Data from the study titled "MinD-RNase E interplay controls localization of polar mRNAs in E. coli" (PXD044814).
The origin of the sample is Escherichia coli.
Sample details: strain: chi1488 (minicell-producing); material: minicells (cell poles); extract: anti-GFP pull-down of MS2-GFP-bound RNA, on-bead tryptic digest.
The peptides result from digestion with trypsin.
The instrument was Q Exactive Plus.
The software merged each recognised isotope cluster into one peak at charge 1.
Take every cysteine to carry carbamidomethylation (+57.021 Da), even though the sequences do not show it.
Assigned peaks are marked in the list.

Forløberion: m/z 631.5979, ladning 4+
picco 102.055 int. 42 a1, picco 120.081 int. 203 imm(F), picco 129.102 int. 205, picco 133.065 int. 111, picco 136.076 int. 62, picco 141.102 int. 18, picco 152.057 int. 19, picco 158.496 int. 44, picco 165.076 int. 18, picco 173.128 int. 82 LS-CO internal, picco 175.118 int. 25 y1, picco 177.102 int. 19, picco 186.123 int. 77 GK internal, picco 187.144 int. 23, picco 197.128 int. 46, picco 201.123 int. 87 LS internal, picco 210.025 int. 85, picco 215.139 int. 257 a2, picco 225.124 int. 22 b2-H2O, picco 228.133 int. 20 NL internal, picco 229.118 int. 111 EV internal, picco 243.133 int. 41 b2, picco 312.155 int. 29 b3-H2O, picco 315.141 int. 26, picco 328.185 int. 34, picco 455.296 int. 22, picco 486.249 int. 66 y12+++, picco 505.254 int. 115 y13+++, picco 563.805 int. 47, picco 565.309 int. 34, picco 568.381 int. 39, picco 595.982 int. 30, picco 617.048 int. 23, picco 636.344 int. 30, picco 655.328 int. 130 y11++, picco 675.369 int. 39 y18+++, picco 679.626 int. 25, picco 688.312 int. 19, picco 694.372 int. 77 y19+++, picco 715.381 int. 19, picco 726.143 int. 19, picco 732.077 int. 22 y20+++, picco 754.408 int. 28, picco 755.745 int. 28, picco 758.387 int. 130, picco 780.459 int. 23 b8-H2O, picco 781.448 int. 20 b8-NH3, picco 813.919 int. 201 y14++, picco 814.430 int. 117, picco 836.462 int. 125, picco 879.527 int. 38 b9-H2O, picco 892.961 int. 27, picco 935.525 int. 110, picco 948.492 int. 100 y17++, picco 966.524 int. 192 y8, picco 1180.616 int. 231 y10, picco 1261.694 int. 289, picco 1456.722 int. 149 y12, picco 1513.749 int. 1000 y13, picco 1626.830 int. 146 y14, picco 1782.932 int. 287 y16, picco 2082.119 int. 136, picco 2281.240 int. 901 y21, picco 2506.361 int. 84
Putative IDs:
- ELSLGKLGVLGFEVDHERNLAAR (99%)
Formula: C111H183N33O34
Calculated monoisotopic mass: 2522.3605 Da
Matched intensity: 69%
Protein: Acetate kinase (ackA, P0A6A5)
Location: 343-365
Order not fixed by the main ion series: E1-L2, G8-V9, V14-D15, H16-A22